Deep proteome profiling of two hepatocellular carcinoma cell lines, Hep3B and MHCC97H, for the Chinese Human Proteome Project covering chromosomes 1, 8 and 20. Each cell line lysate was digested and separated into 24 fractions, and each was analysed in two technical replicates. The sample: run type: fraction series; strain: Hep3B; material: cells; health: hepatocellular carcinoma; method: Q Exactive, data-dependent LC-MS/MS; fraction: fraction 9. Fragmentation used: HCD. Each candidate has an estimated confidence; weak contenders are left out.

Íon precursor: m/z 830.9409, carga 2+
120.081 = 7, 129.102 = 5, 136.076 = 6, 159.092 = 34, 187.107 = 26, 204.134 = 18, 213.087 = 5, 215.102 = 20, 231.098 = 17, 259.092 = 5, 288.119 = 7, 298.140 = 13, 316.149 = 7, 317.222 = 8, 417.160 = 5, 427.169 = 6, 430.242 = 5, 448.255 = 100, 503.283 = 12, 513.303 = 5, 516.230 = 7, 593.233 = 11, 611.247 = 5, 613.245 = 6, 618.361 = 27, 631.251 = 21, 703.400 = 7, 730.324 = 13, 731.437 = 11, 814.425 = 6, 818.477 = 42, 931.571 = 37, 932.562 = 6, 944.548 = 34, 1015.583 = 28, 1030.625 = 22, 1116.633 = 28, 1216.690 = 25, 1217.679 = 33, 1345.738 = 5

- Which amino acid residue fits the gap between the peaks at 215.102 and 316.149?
  The separation is 101.047, consistent with threonine (T) at residue mass 101.048.

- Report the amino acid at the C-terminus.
  That is lysine (K).

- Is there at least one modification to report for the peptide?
  The answer is no.

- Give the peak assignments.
  y_2 +GK	204.134
y_4 +PF	448.255
y_6 +GL	618.361
y_7 +L	731.437
y_8 +S	818.477
y_9 +I	931.571
y_10 +V	1030.625
y_12 +GE	1216.690
y_13 +E	1345.738
b_2 +DV	215.102
b_3 +T	316.149
b_6 +EGE	631.251
b_7 +V	730.324
y_1-18	129.102
y_4-18	430.242
b_3-18	298.140
b_6-18	613.245
a_2	187.107
internal TE-18	213.087
internal TE	231.098
internal TEG	288.119
internal TEGE	417.160
Imm-F	120.081

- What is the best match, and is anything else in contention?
  #1 DVTEGEVISLGLPFGK 0.99

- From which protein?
  Polypyrimidine tract-binding protein 1 (PTBP1, P26599), residues 69 to 84.

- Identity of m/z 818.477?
  m/z 818.477 is identified as y_8, representing the last 8 residues (SLGLPFGK), charge 1+.